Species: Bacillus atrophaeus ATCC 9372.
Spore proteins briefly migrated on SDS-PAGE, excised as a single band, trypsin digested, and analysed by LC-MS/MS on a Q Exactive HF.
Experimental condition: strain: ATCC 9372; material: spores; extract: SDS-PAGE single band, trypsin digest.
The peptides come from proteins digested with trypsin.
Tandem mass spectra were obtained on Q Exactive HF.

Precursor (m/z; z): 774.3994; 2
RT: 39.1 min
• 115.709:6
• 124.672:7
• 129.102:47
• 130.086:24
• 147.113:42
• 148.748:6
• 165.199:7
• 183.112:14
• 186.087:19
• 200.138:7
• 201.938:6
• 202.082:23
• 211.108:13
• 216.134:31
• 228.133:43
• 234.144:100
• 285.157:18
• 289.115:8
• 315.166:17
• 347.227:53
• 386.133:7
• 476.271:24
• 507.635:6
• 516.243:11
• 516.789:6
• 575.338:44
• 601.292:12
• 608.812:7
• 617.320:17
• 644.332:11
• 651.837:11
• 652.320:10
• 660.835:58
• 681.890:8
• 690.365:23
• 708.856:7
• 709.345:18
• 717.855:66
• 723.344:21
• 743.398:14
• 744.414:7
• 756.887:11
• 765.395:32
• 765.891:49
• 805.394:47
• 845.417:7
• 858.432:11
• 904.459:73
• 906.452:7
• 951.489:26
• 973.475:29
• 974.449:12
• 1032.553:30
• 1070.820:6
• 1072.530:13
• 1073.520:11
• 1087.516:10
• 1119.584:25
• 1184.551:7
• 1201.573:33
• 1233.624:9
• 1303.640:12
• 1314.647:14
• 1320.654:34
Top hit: INSNSKVDDVELSK, near certain, 99%
Modified residues: none
Molecular formula: C64H110N18O26
Calculated monoisotopic mass: 1546.7839 Da
Explained intensity: 84%
Cleavages seen: 13 of 13
From protein: ATP-dependent Clp protease ATP-binding subunit ClpX (clpX, A0ABM5LZN5)
Taxon: Bacillus atrophaeus
Fragment annotation:
• 115.709:6 ?
• 124.672:7 ?
• 129.102:47 y1-H2O
• 130.086:24 y1-NH3
• 147.113:42 y1
• 148.748:6 ?
• 165.199:7 ?
• 183.112:14 ?
• 186.087:19 ?
• 200.138:7 a2
• 201.938:6 ?
• 202.082:23 internal-NS
• 211.108:13 b2-NH3
• 216.134:31 y2-H2O
• 228.133:43 b2
• 234.144:100 y2
• 285.157:18 ?
• 289.115:8 internal-SNS
• 315.166:17 b3
• 347.227:53 y3
• 386.133:7 ?
• 476.271:24 y4
• 507.635:6 ?
• 516.243:11 b5
• 516.789:6 y9 2+
• 575.338:44 y5
• 601.292:12 b11 2+
• 608.812:7 y11-NH3 2+
• 617.320:17 y11 2+
• 644.332:11 b6
• 651.837:11 y12-H2O 2+
• 652.320:10 y12-NH3 2+
• 660.835:58 y12 2+
• 681.890:8 ?
• 690.365:23 y6
• 708.856:7 y13-H2O 2+
• 709.345:18 y13-NH3 2+
• 717.855:66 y13 2+
• 723.344:21 ?
• 743.398:14 b7
• 744.414:7 ?
• 756.887:11 ?
• 765.395:32 p-H2O 2+
• 765.891:49 p-NH3 2+
• 805.394:47 y7
• 845.417:7 ?
• 858.432:11 b8
• 904.459:73 y8
• 906.452:7 ?
• 951.489:26 ?
• 973.475:29 b9
• 974.449:12 ?
• 1032.553:30 y9
• 1070.820:6 ?
• 1072.530:13 b10
• 1073.520:11 ?
• 1087.516:10 ?
• 1119.584:25 y10
• 1184.551:7 b11-NH3
• 1201.573:33 b11
• 1233.624:9 y11
• 1303.640:12 y12-NH3
• 1314.647:14 b12
• 1320.654:34 y12